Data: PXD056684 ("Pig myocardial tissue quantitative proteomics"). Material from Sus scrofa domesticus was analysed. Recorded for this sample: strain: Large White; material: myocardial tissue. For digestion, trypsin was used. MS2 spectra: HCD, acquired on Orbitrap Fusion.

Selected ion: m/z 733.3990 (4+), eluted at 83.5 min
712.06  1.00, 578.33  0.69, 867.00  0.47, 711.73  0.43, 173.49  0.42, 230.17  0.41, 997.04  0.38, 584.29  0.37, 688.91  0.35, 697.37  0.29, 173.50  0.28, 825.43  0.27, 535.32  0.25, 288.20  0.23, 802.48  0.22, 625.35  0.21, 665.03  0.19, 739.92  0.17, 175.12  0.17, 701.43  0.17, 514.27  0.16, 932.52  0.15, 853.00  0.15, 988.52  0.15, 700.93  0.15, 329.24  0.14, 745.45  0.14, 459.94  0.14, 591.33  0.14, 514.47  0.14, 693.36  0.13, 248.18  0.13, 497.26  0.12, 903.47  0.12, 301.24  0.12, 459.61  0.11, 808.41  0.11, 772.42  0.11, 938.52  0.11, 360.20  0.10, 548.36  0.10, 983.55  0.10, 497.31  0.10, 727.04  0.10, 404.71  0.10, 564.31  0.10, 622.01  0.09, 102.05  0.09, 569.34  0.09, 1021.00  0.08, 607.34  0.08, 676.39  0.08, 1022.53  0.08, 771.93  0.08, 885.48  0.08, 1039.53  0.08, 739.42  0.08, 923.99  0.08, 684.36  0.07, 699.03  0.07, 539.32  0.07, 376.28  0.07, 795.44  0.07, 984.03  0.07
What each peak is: 175.12 (y1 +R); 360.20 (y3 +AN); 497.26 (y4 +H); 584.29 (y5 +S); 697.37 (y6 +L); 825.43 (y7 +Q); 938.52 (y8 +I); 688.91 (b6(2+)); 459.61 (b6(3+)); 745.45 (b7(2+) +L); 497.31 (b7(3+)); 802.48 (b8(2+) +N); 535.32 (b8(3+)); 867.00 (b9(2+) +E); 578.33 (b9(3+)); 932.52 (b10(2+) +M); 622.01 (b10(3+)); 997.04 (b11(2+) +E); 665.03 (b11(3+)); 808.41 (y7-NH3); 404.71 (y7-NH3(2+)); 988.52 (b11-NH3(2+)); 102.05 (imm E); 230.17 (cleaved tag); 459.94 (b6(3+) 13C)
Likeliest peptide: (+229.16)-K(+229.16)K(+229.16)MEGDLNEMEIQLSHANR
Conf.: 99%
Chemical formula: C116[13C]12H215N32[15N]3O38S2 | Theoretical neutral mass: 2929.5722 Da | Share of listed intensity explained: 48% | Backbone bonds with an ion: 12 of 18